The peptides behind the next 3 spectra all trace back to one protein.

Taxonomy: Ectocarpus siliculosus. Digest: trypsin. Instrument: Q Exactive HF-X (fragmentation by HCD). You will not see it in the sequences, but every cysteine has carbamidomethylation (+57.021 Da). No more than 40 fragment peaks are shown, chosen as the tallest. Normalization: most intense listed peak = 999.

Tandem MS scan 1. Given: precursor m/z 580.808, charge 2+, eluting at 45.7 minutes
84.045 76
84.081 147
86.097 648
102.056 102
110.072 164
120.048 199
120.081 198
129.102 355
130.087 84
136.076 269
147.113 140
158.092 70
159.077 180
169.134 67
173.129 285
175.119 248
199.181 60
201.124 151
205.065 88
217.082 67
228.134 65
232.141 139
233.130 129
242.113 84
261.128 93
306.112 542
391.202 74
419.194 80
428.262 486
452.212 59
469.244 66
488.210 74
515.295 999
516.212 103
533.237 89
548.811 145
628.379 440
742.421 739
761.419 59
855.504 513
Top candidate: TGM[Oxidation]LNISPVGR (99%)
Fragment ions: y5 at 515.30, y7 at 742.42, Imm-L/I at 86.10, b3 at 306.11, y8 at 855.50, y4 at 428.26, y6 at 628.38, int(IS-CO) at 173.13, y1 at 175.12, b2 at 159.08, int(IS) at 201.12, parent-CH4SO^2+ at 548.81, y2 at 232.14, int(M[Oxidation]L-CO) at 233.13, b5-NH3 at 516.21, int(M[Oxidation]L) at 261.13, b5 at 533.24, int(GM[Oxidation]) at 205.07, b3-CH4SO at 242.11, b4 at 419.19, a4 at 391.20, y1-NH3 at 158.09, b5-CH4SO at 469.24, int(LN) at 228.13

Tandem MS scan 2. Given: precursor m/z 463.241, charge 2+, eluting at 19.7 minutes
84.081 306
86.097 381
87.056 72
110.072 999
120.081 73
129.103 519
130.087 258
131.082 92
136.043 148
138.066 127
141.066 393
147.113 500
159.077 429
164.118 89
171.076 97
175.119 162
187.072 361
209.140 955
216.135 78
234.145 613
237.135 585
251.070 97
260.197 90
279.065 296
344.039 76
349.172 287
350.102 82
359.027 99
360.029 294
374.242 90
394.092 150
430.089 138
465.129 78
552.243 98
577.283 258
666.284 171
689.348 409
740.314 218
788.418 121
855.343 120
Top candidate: HVGEENLK (99%)
Fragment ions: Imm-H at 110.07, a2 at 209.14, b2 at 237.14, y1-H2O at 129.10, y1 at 147.11, int(GE-CO) at 159.08, y6 at 689.35, Imm-L/I at 86.10, int(GE) at 187.07, Imm-K-NH3 at 84.08, y1-NH3 at 130.09, b6 at 666.28, y7 at 788.42, b5 at 552.24, y3 at 374.24, y2 at 260.20, Imm-N at 87.06

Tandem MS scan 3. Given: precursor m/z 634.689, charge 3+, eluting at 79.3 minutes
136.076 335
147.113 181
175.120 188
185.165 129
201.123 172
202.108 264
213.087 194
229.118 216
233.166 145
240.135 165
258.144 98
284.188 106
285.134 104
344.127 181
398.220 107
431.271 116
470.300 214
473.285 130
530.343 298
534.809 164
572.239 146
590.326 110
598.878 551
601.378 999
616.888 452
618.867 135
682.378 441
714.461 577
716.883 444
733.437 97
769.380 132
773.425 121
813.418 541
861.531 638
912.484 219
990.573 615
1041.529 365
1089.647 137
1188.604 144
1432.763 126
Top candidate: KEVLPDMVEFIANLRK (99%)
Fragment ions: y5 at 601.38, y7 at 861.53, y8 at 990.57, y6 at 714.46, b7 at 813.42, y12^2+ at 716.88, b6 at 682.38, b9 at 1041.53, y4 at 530.34, b8 at 912.48, int(EV) at 229.12, b4 at 470.30, int(PD) at 213.09, y1 at 147.11, int(PDM) at 344.13, int(EV-CO) at 201.12, b2-H2O at 240.14, int(PDMVE) at 572.24, b10 at 1188.60, y9 at 1089.65, y12 at 1432.76, y13^2+ at 773.43, y7^2+ at 431.27, b2 at 258.14

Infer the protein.
Phosphomannomutase (Esi_0315_0030, D7FWW3).

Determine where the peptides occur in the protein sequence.
KEVLPDMVEFIANLRK (23-38), HVGEENLK (91-98), TGMLNISPVGR (125-135).

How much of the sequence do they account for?
Covered: 35 of 252 residues = 14%.